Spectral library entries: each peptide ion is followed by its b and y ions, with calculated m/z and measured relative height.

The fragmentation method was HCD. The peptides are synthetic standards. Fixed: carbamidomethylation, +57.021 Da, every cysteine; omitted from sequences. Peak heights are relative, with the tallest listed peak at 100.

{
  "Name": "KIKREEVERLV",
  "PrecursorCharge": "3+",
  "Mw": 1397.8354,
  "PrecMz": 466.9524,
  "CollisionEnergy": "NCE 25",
  "msms": [
  {"mz": 635.878, "intensity": 100, "assignment": "y10++"},
  {"mz": 579.336, "intensity": 67, "assignment": "y9++"},
  {"mz": 515.288, "intensity": 6, "assignment": "y8++"},
  {"mz": 392.737, "intensity": 6, "assignment": "b6++"},
  {"mz": 615.382, "intensity": 6, "assignment": "y5+"},
  {"mz": 442.272, "intensity": 4, "assignment": "b7++"},
  {"mz": 242.186, "intensity": 4, "assignment": "b2+"},
  {"mz": 516.314, "intensity": 3, "assignment": "y4+"},
  {"mz": 328.216, "intensity": 3, "assignment": "b5++"},
  {"mz": 387.271, "intensity": 2, "assignment": "y3+"},
  {"mz": 744.425, "intensity": 2, "assignment": "y6+"},
  {"mz": 118.086, "intensity": 1, "assignment": "y1+"},
  {"mz": 584.844, "intensity": 1, "assignment": "b9++"}
]
}

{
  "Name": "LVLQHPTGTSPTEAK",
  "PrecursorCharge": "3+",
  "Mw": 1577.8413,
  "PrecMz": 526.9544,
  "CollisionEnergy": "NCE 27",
  "msms": [
  {"mz": 683.852, "intensity": 100, "assignment": "y13++"},
  {"mz": 733.373, "intensity": 31, "assignment": "y7+"},
  {"mz": 733.386, "intensity": 31, "assignment": "y14++"},
  {"mz": 988.495, "intensity": 27, "assignment": "y10+"},
  {"mz": 563.280, "intensity": 23, "assignment": "y11++"},
  {"mz": 213.160, "intensity": 20, "assignment": "b2+"},
  {"mz": 218.150, "intensity": 6, "assignment": "y2+"},
  {"mz": 494.751, "intensity": 6, "assignment": "y10++"},
  {"mz": 627.310, "intensity": 4, "assignment": "y12++"},
  {"mz": 790.394, "intensity": 4, "assignment": "y8+"},
  {"mz": 545.293, "intensity": 3, "assignment": "y5+"},
  {"mz": 891.442, "intensity": 3, "assignment": "y9+"},
  {"mz": 1125.553, "intensity": 3, "assignment": "y11+"},
  {"mz": 632.325, "intensity": 2, "assignment": "y6+"},
  {"mz": 147.113, "intensity": 2, "assignment": "y1+"},
  {"mz": 591.361, "intensity": 2, "assignment": "b5+"},
  {"mz": 273.150, "intensity": 1, "assignment": "y5++"},
  {"mz": 326.244, "intensity": 1, "assignment": "b3+"},
  {"mz": 316.666, "intensity": 1, "assignment": "y6++"},
  {"mz": 448.240, "intensity": 1, "assignment": "y4+"}
]
}

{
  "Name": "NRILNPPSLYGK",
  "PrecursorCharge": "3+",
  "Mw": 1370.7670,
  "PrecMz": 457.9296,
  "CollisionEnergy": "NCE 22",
  "msms": [
  {"mz": 381.213, "intensity": 100, "assignment": "y7++"},
  {"mz": 611.362, "intensity": 84, "assignment": "b5+"},
  {"mz": 664.366, "intensity": 52, "assignment": "y6+"},
  {"mz": 761.419, "intensity": 25, "assignment": "y7+"},
  {"mz": 497.319, "intensity": 20, "assignment": "b4+"},
  {"mz": 384.235, "intensity": 14, "assignment": "b3+"},
  {"mz": 567.314, "intensity": 11, "assignment": "y5+"},
  {"mz": 306.185, "intensity": 11, "assignment": "b5++"},
  {"mz": 354.711, "intensity": 5, "assignment": "b6++"},
  {"mz": 367.198, "intensity": 4, "assignment": "y3+"},
  {"mz": 438.235, "intensity": 3, "assignment": "y8++"},
  {"mz": 480.282, "intensity": 3, "assignment": "y4+"},
  {"mz": 271.151, "intensity": 3, "assignment": "b2+"},
  {"mz": 875.462, "intensity": 2, "assignment": "y8+"},
  {"mz": 204.134, "intensity": 2, "assignment": "y2+"},
  {"mz": 249.163, "intensity": 2, "assignment": "b4++"},
  {"mz": 147.113, "intensity": 1, "assignment": "y1+"},
  {"mz": 403.238, "intensity": 1, "assignment": "b7++"},
  {"mz": 584.827, "intensity": 1, "assignment": "b10++"},
  {"mz": 192.621, "intensity": 1, "assignment": "b3++"},
  {"mz": 446.754, "intensity": 1, "assignment": "b8++"},
  {"mz": 708.415, "intensity": 1, "assignment": "b6+"},
  {"mz": 494.777, "intensity": 1, "assignment": "y9++"}
]
}

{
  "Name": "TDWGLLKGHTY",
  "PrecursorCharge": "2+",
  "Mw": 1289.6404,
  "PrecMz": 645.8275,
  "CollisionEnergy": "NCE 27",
  "msms": [
  {"mz": 537.790, "intensity": 100, "assignment": "y9++"},
  {"mz": 888.494, "intensity": 58, "assignment": "y8+"},
  {"mz": 182.081, "intensity": 43, "assignment": "y1+"},
  {"mz": 555.291, "intensity": 42, "assignment": "b10++"},
  {"mz": 718.388, "intensity": 36, "assignment": "y6+"},
  {"mz": 283.129, "intensity": 28, "assignment": "y2+"},
  {"mz": 605.304, "intensity": 26, "assignment": "y5+"},
  {"mz": 460.183, "intensity": 24, "assignment": "b4+"},
  {"mz": 1008.526, "intensity": 23, "assignment": "b9+"},
  {"mz": 504.767, "intensity": 21, "assignment": "b9++"},
  {"mz": 477.209, "intensity": 20, "assignment": "y4+"},
  {"mz": 1074.573, "intensity": 18, "assignment": "y9+"},
  {"mz": 217.082, "intensity": 18, "assignment": "b2+"},
  {"mz": 573.267, "intensity": 17, "assignment": "b5+"},
  {"mz": 595.304, "intensity": 15, "assignment": "y10++"},
  {"mz": 831.472, "intensity": 13, "assignment": "y7+"},
  {"mz": 686.351, "intensity": 8, "assignment": "b6+"},
  {"mz": 403.161, "intensity": 8, "assignment": "b3+"},
  {"mz": 871.467, "intensity": 7, "assignment": "b8+"},
  {"mz": 444.751, "intensity": 4, "assignment": "y8++"},
  {"mz": 420.188, "intensity": 4, "assignment": "y3+"}
]
}

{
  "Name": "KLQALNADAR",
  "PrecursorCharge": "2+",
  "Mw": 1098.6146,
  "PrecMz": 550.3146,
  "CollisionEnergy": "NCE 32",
  "msms": [
  {"mz": 246.156, "intensity": 100, "assignment": "y2+"},
  {"mz": 858.443, "intensity": 54, "assignment": "y8+"},
  {"mz": 730.384, "intensity": 38, "assignment": "y7+"},
  {"mz": 971.527, "intensity": 31, "assignment": "y9+"},
  {"mz": 854.473, "intensity": 29, "assignment": "b8+"},
  {"mz": 659.347, "intensity": 19, "assignment": "y6+"},
  {"mz": 546.263, "intensity": 18, "assignment": "y5+"},
  {"mz": 242.186, "intensity": 10, "assignment": "b2+"},
  {"mz": 370.245, "intensity": 8, "assignment": "b3+"},
  {"mz": 554.366, "intensity": 7, "assignment": "b5+"},
  {"mz": 175.119, "intensity": 6, "assignment": "y1+"},
  {"mz": 441.282, "intensity": 5, "assignment": "b4+"},
  {"mz": 432.220, "intensity": 4, "assignment": "y4+"},
  {"mz": 361.183, "intensity": 3, "assignment": "y3+"},
  {"mz": 429.725, "intensity": 2, "assignment": "y8++"},
  {"mz": 463.259, "intensity": 2, "assignment": "b9++"},
  {"mz": 668.409, "intensity": 1, "assignment": "b6+"},
  {"mz": 739.446, "intensity": 1, "assignment": "b7+"},
  {"mz": 486.267, "intensity": 1, "assignment": "y9++"},
  {"mz": 330.177, "intensity": 1, "assignment": "y6++"},
  {"mz": 925.510, "intensity": 1, "assignment": "b9+"}
]
}

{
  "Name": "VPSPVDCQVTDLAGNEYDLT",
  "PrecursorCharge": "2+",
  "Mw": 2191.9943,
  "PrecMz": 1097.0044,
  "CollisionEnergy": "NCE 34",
  "msms": [
  {"mz": 1198.541, "intensity": 100, "assignment": "b11+"},
  {"mz": 883.398, "intensity": 64, "assignment": "b8+"},
  {"mz": 982.466, "intensity": 44, "assignment": "b9+"},
  {"mz": 381.213, "intensity": 28, "assignment": "b4+"},
  {"mz": 595.309, "intensity": 24, "assignment": "b6+"},
  {"mz": 480.282, "intensity": 20, "assignment": "b5+"},
  {"mz": 197.128, "intensity": 18, "assignment": "b2+"},
  {"mz": 284.160, "intensity": 14, "assignment": "b3+"},
  {"mz": 1382.662, "intensity": 13, "assignment": "b13+"},
  {"mz": 1311.625, "intensity": 12, "assignment": "b12+"},
  {"mz": 233.150, "intensity": 11, "assignment": "y2+"},
  {"mz": 1083.514, "intensity": 11, "assignment": "b10+"},
  {"mz": 755.339, "intensity": 10, "assignment": "b7+"}
]
}

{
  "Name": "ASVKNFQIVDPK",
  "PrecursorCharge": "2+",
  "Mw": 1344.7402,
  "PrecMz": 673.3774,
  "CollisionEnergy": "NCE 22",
  "msms": [
  {"mz": 244.166, "intensity": 100, "assignment": "y2+"},
  {"mz": 1102.589, "intensity": 83, "assignment": "b10+"},
  {"mz": 960.515, "intensity": 14, "assignment": "y8+"},
  {"mz": 359.193, "intensity": 7, "assignment": "y3+"},
  {"mz": 987.562, "intensity": 7, "assignment": "b9+"},
  {"mz": 544.809, "intensity": 6, "assignment": "y9++"},
  {"mz": 594.343, "intensity": 5, "assignment": "y10++"},
  {"mz": 888.494, "intensity": 4, "assignment": "b8+"},
  {"mz": 846.472, "intensity": 4, "assignment": "y7+"},
  {"mz": 1088.610, "intensity": 3, "assignment": "y9+"},
  {"mz": 500.283, "intensity": 3, "assignment": "b5+"},
  {"mz": 699.404, "intensity": 3, "assignment": "y6+"},
  {"mz": 647.351, "intensity": 2, "assignment": "b6+"},
  {"mz": 458.261, "intensity": 2, "assignment": "y4+"},
  {"mz": 147.113, "intensity": 2, "assignment": "y1+"},
  {"mz": 571.345, "intensity": 2, "assignment": "y5+"},
  {"mz": 386.240, "intensity": 2, "assignment": "b4+"},
  {"mz": 775.410, "intensity": 2, "assignment": "b7+"}
]
}

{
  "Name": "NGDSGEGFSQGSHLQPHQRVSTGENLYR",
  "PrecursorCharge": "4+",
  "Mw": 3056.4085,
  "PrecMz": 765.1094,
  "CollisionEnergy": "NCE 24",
  "msms": [
  {"mz": 833.414, "intensity": 100, "assignment": "y22+++"},
  {"mz": 924.446, "intensity": 95, "assignment": "y25+++"},
  {"mz": 895.436, "intensity": 70, "assignment": "y24+++"},
  {"mz": 172.072, "intensity": 39, "assignment": "b2+"},
  {"mz": 962.789, "intensity": 38, "assignment": "y26+++"},
  {"mz": 876.428, "intensity": 31, "assignment": "y23+++"},
  {"mz": 778.900, "intensity": 27, "assignment": "y13++"},
  {"mz": 287.099, "intensity": 25, "assignment": "b3+"},
  {"mz": 981.796, "intensity": 20, "assignment": "y27+++"},
  {"mz": 814.407, "intensity": 19, "assignment": "y21+++"},
  {"mz": 374.131, "intensity": 16, "assignment": "b4+"},
  {"mz": 694.352, "intensity": 12, "assignment": "y5+"},
  {"mz": 736.374, "intensity": 11, "assignment": "y19+++"},
  {"mz": 842.929, "intensity": 9, "assignment": "y14++"},
  {"mz": 560.195, "intensity": 8, "assignment": "b6+"},
  {"mz": 693.688, "intensity": 7, "assignment": "y18+++"},
  {"mz": 1040.028, "intensity": 5, "assignment": "y18++"},
  {"mz": 645.670, "intensity": 4, "assignment": "y16+++"},
  {"mz": 687.289, "intensity": 3, "assignment": "b14++"}
]
}

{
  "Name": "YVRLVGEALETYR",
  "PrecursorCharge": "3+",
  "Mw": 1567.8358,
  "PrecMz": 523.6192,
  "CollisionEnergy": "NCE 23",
  "msms": [
  {"mz": 568.273, "intensity": 100, "assignment": "y4+"},
  {"mz": 439.230, "intensity": 48, "assignment": "y3+"},
  {"mz": 888.494, "intensity": 43, "assignment": "b8+"},
  {"mz": 444.751, "intensity": 39, "assignment": "b8++"},
  {"mz": 681.357, "intensity": 31, "assignment": "y5+"},
  {"mz": 341.182, "intensity": 27, "assignment": "y5++"},
  {"mz": 817.457, "intensity": 21, "assignment": "b7+"},
  {"mz": 409.232, "intensity": 18, "assignment": "b7++"},
  {"mz": 752.394, "intensity": 13, "assignment": "y6+"},
  {"mz": 501.293, "intensity": 12, "assignment": "b9++"},
  {"mz": 653.859, "intensity": 11, "assignment": "y11++"},
  {"mz": 631.393, "intensity": 10, "assignment": "b5+"},
  {"mz": 338.182, "intensity": 9, "assignment": "y2+"},
  {"mz": 376.701, "intensity": 9, "assignment": "y6++"},
  {"mz": 1001.578, "intensity": 6, "assignment": "b9+"},
  {"mz": 175.119, "intensity": 6, "assignment": "y1+"},
  {"mz": 565.814, "intensity": 6, "assignment": "b10++"},
  {"mz": 688.414, "intensity": 5, "assignment": "b6+"},
  {"mz": 284.640, "intensity": 4, "assignment": "y4++"},
  {"mz": 316.200, "intensity": 4, "assignment": "b5++"},
  {"mz": 938.458, "intensity": 4, "assignment": "y8+"},
  {"mz": 263.139, "intensity": 3, "assignment": "b2+"},
  {"mz": 532.324, "intensity": 3, "assignment": "b4+"},
  {"mz": 703.394, "intensity": 3, "assignment": "y12++"},
  {"mz": 344.711, "intensity": 2, "assignment": "b6++"},
  {"mz": 419.240, "intensity": 2, "assignment": "b3+"},
  {"mz": 441.222, "intensity": 1, "assignment": "y7++"},
  {"mz": 469.733, "intensity": 1, "assignment": "y8++"},
  {"mz": 616.338, "intensity": 1, "assignment": "b11++"},
  {"mz": 881.436, "intensity": 1, "assignment": "y7+"},
  {"mz": 266.666, "intensity": 1, "assignment": "b4++"},
  {"mz": 220.119, "intensity": 1, "assignment": "y3++"},
  {"mz": 519.267, "intensity": 1, "assignment": "y9++"},
  {"mz": 1130.620, "intensity": 1, "assignment": "b10+"},
  {"mz": 575.809, "intensity": 1, "assignment": "y10++"}
]
}

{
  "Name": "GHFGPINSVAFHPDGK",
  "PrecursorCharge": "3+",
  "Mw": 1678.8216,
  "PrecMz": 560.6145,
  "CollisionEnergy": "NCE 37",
  "msms": [
  {"mz": 416.214, "intensity": 100, "assignment": "y4+"},
  {"mz": 195.088, "intensity": 88, "assignment": "b2+"},
  {"mz": 771.378, "intensity": 47, "assignment": "y7+"},
  {"mz": 204.134, "intensity": 46, "assignment": "y2+"},
  {"mz": 609.314, "intensity": 34, "assignment": "b6+"},
  {"mz": 399.178, "intensity": 31, "assignment": "b4+"},
  {"mz": 342.156, "intensity": 28, "assignment": "b3+"},
  {"mz": 553.273, "intensity": 22, "assignment": "y5+"},
  {"mz": 723.357, "intensity": 19, "assignment": "b7+"},
  {"mz": 810.389, "intensity": 17, "assignment": "b8+"},
  {"mz": 700.341, "intensity": 15, "assignment": "y6+"},
  {"mz": 319.161, "intensity": 14, "assignment": "y3+"},
  {"mz": 496.230, "intensity": 12, "assignment": "b5+"},
  {"mz": 1071.522, "intensity": 12, "assignment": "y10+"},
  {"mz": 957.479, "intensity": 10, "assignment": "y9+"},
  {"mz": 870.447, "intensity": 9, "assignment": "y8+"},
  {"mz": 147.113, "intensity": 8, "assignment": "y1+"},
  {"mz": 248.619, "intensity": 8, "assignment": "b5++"},
  {"mz": 405.698, "intensity": 6, "assignment": "b8++"},
  {"mz": 536.265, "intensity": 5, "assignment": "y10++"},
  {"mz": 277.140, "intensity": 4, "assignment": "y5++"},
  {"mz": 980.495, "intensity": 4, "assignment": "b10+"},
  {"mz": 386.193, "intensity": 3, "assignment": "y7++"},
  {"mz": 909.458, "intensity": 3, "assignment": "b9+"},
  {"mz": 362.182, "intensity": 3, "assignment": "b7++"},
  {"mz": 1184.606, "intensity": 2, "assignment": "y11+"},
  {"mz": 350.674, "intensity": 2, "assignment": "y6++"},
  {"mz": 305.161, "intensity": 2, "assignment": "b6++"},
  {"mz": 1127.563, "intensity": 2, "assignment": "b11+"},
  {"mz": 641.333, "intensity": 2, "assignment": "y12++"},
  {"mz": 632.815, "intensity": 1, "assignment": "b12++"},
  {"mz": 435.727, "intensity": 1, "assignment": "y8++"}
]
}